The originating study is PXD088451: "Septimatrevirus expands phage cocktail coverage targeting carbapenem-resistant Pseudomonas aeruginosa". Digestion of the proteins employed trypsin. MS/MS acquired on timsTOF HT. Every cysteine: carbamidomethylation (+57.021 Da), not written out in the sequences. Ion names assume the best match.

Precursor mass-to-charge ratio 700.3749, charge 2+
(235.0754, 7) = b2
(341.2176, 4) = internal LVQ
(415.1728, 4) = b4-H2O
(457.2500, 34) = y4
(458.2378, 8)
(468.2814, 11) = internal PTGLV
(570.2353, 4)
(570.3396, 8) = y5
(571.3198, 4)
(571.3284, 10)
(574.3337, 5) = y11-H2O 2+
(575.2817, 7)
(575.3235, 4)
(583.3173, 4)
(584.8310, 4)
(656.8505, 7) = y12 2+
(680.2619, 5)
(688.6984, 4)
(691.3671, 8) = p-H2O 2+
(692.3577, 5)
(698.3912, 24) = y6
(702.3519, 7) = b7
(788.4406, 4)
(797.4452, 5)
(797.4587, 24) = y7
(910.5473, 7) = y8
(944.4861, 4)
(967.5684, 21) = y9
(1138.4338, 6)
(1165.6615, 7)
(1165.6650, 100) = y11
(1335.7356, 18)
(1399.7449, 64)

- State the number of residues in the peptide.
  Number of residues: 13.

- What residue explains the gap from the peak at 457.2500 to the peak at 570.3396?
  Observed difference: 113.0896. Matching residue: leucine or isoleucine (L/I). Residue mass: 113.0841.

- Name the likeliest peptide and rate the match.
  SM[Oxidation]PTGLVQIPNAR - high, 99%

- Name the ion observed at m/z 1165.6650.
  Ion y11 is the peak at m/z 1165.6650: the last 11 residues (PTGLVQIPNAR), charge 1+.

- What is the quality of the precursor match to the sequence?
  Since the calculated m/z is 700.3717, the error works out to +4.5 ppm.

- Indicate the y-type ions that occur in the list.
  y4, y5, y6, y7, y8, y9, y11 and y12.

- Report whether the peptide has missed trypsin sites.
  Zero.